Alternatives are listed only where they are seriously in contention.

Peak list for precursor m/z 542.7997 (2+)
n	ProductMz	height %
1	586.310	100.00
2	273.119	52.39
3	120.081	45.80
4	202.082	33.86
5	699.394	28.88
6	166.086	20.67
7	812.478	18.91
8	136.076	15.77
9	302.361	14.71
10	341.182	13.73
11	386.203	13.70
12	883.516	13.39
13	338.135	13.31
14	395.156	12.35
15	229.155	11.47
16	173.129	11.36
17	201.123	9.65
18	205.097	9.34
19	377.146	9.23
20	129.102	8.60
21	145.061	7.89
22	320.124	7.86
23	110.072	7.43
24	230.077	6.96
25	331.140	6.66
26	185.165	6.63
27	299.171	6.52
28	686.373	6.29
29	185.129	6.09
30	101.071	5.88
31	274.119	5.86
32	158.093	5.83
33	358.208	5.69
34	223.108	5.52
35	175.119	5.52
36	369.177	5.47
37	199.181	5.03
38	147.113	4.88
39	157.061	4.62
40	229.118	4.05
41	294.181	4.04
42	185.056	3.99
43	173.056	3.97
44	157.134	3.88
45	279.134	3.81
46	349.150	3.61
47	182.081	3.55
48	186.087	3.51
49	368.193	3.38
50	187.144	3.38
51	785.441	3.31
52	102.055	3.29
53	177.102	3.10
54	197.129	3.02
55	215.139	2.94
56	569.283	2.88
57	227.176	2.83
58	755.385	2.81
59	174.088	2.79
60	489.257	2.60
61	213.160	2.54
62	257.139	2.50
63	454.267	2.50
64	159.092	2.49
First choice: SNALLPAWGR
Confidence: very strong, 99%
Modified residues: none
Molecular formula: C49H77N15O13
Calculated monoisotopic mass: 1083.5825 Da
Intensity explained: 50%
Backbone bonds with an ion: 6 of 9
Source protein: LPS-assembly protein LptD (lptD, Q5ZYR4)
Protein positions: 173-182
Protein's organism: Legionella pneumophila
Neutral mass: 1083.585 Da
Order not fixed by the main ion series: S1-N2, A7-G9
Annotated peaks:
y_5: 586.310
b_3: 273.119
b_2: 202.082
y_6: 699.394
y_7: 812.478
b_4: 386.203
y_8: 883.516
int. NAL: 299.171
int. AL: 185.129
y_1-NH3: 158.093
a_4: 358.208
y_1: 175.119
b_4-NH3: 369.177
int. LL-CO: 199.181
b_2-NH3: 185.056
int. AL-CO: 157.134
int. NA: 186.087
b_4-H2O: 368.193
y_5-NH3: 569.283
int. LL: 227.176
a_2: 174.088
y_4: 489.257
imm W: 159.092

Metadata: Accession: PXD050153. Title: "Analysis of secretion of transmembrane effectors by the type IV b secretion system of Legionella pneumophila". Organism of origin: Legionella pneumophila. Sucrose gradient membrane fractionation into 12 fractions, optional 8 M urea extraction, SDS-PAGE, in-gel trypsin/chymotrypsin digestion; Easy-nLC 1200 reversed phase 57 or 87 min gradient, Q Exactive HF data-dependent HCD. The proteins had been digested by trypsin. Peptides were fragmented with HCD.